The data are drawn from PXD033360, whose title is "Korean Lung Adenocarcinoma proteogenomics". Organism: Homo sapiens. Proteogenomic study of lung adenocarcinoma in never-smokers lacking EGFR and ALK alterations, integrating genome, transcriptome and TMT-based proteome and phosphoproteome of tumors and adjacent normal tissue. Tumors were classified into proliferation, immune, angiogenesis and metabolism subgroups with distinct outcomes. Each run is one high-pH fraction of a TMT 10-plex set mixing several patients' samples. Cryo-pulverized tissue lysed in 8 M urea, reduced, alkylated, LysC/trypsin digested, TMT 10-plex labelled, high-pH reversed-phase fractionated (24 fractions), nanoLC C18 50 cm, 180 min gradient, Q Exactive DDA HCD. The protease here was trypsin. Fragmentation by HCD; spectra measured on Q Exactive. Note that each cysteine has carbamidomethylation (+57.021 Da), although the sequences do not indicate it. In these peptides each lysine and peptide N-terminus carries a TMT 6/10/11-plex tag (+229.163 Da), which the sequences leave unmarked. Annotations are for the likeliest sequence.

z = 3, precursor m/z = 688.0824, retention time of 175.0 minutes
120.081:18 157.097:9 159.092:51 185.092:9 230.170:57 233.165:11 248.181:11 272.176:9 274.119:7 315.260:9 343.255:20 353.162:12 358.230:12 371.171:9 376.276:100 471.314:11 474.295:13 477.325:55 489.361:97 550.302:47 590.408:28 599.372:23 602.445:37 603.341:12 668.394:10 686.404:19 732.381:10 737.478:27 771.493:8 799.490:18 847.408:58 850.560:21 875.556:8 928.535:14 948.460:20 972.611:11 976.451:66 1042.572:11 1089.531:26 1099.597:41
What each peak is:
ion	m/z
y1+	376.276
y2+	477.325
y3+	590.408
y4+	737.478
y5+	850.560
b1+	358.230
b2+	471.314
b3+	599.372
b4+	686.404
b5+	799.490
b6+	928.535
b7+	1042.572
b8+	1099.597
b4-H2O+	668.394
a5+	771.493
imm(F)	120.081
cleaved tag	230.170
Matches:
1. QIQSLENGILFLTK: 99%
Mods: only the fixed ones; Chemical formula: C89[13C]8H162N20[15N]2O26; Monoisotopic mass: 2061.2240 Da; Precursor mass error: +0.7 ppm; Source protein: PAN2-PAN3 deadenylation complex catalytic subunit PAN2 (PAN2, Q504Q3); Residues: 121-134; Organism: Homo sapiens; Residues the ladder does not order: none